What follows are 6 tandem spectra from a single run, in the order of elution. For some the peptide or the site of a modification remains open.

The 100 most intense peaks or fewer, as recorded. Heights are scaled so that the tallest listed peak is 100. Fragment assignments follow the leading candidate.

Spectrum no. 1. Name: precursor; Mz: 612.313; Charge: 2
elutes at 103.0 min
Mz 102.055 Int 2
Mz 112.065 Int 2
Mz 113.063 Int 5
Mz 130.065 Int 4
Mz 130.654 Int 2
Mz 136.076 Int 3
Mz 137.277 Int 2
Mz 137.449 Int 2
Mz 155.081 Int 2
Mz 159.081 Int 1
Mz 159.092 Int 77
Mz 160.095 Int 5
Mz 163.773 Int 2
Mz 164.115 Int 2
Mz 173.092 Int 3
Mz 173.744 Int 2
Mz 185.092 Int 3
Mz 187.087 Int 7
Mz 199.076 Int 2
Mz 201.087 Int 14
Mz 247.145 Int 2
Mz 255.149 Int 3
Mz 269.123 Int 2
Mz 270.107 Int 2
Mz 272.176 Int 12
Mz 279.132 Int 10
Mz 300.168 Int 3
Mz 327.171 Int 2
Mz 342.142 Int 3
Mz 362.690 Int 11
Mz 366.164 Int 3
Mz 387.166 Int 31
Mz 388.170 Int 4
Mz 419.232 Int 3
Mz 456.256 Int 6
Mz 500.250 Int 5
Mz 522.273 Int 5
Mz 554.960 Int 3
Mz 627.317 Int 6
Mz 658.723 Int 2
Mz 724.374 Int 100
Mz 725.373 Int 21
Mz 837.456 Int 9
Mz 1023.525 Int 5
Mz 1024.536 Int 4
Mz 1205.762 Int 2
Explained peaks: none
What it could be: none found
Precursor neutral mass: 1222.611 Da

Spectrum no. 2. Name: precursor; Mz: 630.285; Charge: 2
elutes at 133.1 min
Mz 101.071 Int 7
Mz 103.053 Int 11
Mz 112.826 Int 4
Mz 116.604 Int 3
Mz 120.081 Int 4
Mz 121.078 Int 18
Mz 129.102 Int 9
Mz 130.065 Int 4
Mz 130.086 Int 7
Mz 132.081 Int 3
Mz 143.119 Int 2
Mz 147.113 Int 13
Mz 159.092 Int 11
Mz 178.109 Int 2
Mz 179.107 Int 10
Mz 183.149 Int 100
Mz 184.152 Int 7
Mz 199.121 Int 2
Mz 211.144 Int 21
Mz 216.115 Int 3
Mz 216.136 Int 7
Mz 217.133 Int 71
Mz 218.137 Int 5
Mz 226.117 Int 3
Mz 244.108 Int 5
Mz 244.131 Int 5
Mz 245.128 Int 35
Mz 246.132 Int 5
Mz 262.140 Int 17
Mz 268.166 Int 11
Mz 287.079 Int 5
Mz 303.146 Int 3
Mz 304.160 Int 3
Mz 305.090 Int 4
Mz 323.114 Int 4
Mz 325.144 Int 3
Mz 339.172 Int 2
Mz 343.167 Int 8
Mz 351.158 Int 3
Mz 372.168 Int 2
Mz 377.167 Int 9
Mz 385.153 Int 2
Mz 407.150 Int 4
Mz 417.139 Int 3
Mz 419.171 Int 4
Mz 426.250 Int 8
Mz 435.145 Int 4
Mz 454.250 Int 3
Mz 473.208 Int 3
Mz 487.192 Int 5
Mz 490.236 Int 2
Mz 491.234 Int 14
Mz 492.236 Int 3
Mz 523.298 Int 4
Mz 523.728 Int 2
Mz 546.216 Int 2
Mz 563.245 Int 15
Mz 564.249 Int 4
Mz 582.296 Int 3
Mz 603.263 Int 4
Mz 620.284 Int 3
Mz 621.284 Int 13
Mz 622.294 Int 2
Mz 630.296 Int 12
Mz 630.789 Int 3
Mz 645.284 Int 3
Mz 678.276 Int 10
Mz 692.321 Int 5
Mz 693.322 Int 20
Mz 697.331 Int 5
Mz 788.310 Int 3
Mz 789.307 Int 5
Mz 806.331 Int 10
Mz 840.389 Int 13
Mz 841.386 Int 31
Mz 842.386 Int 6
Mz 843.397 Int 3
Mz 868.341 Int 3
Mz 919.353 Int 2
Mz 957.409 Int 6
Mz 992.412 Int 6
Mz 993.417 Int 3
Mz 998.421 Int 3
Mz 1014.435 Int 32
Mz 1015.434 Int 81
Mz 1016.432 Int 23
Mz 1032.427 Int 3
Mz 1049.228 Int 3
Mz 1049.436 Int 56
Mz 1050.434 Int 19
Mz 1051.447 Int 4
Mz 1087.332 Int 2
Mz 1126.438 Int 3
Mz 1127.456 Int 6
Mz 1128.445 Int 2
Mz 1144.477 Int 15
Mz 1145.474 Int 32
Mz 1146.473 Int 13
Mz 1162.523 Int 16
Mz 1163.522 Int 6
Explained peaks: 183.149 = a2, 1049.436 = y8, 211.144 = b2, 1050.434 = y8 isotope, 262.140 = y2, 1162.523 = y9, 563.245 = y4, 621.284 = precursor-H2O++, 147.113 = y1, 268.166 = b3, 159.092 = immonium W, 678.276 = y5, 806.331 = y6, 129.102 = y1-H2O, 377.167 = y3, 426.250 = a4, 184.152 = a2 isotope, 130.086 = y1-NH3, 101.071 = immonium Q, 992.412 = y7, 1163.522 = y9 isotope, 487.192 = int(GWQD), 244.108 = int(GW), 244.131 = y2-H2O, 697.331 = b6, 789.307 = y6-NH3, 1051.447 = y8 2nd isotope, 564.249 = y4 isotope, 216.115 = int(GW-CO), 993.417 = y7 isotope, 417.139 = int(DWD), 454.250 = b4, 582.296 = b5, 372.168 = int(GWQ), 546.216 = y4-NH3
What it could be:
* PIGWQDWDDK | 0.99
Backbone bonds with an ion: 9 of 9
Precursor neutral mass: 1258.555 Da
Order not shown by the fragments: none

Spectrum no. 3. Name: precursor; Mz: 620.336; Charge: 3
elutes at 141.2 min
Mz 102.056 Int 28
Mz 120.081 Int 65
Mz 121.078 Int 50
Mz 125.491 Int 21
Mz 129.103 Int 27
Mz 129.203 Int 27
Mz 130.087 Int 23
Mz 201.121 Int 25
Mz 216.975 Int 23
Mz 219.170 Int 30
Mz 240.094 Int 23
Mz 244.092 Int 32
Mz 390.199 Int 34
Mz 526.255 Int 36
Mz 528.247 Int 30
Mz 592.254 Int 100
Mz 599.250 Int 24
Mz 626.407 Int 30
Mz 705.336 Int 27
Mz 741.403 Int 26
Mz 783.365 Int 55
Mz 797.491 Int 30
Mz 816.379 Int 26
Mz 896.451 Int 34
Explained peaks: 592.254 = y5, 390.199 = y3, 797.491 = b7, 102.056 = immonium E, 705.336 = y6, 129.103 = y1-H2O, 816.379 = y7-NH3, 130.087 = y1-NH3
What it could be:
* IRLELATLDQISDNEK with an M+1 precursor | 0.90
Backbone bonds with an ion: 4 of 15
Taxon: Physcomitrium patens
Precursor neutral mass: 1857.986 Da (M+1 peak)
Order not shown by the fragments: I1-T7, L8-Q10, S12-D13, N14-K16

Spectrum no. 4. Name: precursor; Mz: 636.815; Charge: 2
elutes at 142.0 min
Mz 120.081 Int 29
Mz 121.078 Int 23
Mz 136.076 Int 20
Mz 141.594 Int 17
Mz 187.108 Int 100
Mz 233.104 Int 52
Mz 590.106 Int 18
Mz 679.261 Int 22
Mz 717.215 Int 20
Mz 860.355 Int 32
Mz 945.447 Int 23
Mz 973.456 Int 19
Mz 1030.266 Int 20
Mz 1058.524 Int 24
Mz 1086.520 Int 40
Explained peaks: 187.108 = y2, 1086.520 = b9, 860.355 = b7, 1058.524 = a9, 945.447 = a8, 973.456 = b8
What it could be:
* DRVDMDQILPA | 0.80
Precursor neutral mass: 1271.615 Da

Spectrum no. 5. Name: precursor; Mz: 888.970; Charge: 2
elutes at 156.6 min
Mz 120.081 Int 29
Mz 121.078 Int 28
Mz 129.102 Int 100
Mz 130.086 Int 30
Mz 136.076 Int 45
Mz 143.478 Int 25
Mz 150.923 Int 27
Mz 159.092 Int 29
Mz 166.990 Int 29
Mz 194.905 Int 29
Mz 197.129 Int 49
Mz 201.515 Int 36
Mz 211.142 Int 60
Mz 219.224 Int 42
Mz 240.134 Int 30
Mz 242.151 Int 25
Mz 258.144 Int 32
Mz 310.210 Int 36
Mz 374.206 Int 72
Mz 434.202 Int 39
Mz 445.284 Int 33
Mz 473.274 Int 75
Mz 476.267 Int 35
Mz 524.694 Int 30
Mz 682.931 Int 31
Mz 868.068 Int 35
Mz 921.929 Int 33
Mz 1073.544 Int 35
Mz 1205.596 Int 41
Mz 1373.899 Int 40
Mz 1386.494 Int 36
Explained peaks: 473.274 = b4, 374.206 = int(PLY), 197.129 = b2, 136.076 = immonium Y, 1205.596 = y11, 310.210 = b3, 1073.544 = b10, 476.267 = y4
What it could be:
* VPLYVGSVEEVEKLES | 0.90
Backbone bonds with an ion: 6 of 15
Taxon: Physcomitrium patens
Precursor neutral mass: 1775.925 Da
Termini: one end was not made by the enzyme
Order not shown by the fragments: V1-P2, G6-E10, V11-E12, K13-S16

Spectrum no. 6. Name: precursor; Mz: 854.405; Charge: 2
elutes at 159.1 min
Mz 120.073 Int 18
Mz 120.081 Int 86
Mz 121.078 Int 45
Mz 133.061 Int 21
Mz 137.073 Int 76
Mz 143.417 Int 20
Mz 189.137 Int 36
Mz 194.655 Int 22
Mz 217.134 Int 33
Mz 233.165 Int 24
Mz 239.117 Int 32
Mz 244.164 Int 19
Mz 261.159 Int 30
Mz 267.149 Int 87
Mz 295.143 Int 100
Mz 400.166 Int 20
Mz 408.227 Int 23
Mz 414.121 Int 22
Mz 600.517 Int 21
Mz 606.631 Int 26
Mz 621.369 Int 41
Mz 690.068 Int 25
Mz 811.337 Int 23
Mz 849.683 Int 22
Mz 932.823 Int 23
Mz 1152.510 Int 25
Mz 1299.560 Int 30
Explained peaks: 295.143 = b2, 267.149 = a2, 120.081 = immonium F, 1299.560 = y11, 1152.510 = y10, 811.337 = y7, 408.227 = b3
What it could be:
* FFIFVQNYDEADAK with an M+1 precursor | 0.65
Precursor neutral mass: 1706.795 Da (M+1 peak)

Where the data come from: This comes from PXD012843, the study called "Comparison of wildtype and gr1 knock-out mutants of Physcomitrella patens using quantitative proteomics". The sample was prepared from Physcomitrium patens. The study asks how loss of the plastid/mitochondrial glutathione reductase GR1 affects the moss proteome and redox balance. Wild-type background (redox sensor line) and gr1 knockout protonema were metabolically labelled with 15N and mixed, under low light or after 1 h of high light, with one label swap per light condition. Recorded for this sample: material: protonema; treatment: high light; time: 1 h; mixed genotypes: wild type background (plastid roGFP2 sensor line) and gr1 knockout. Protease for the digest: trypsin. Spectra from Q Exactive, fragmentation method HCD.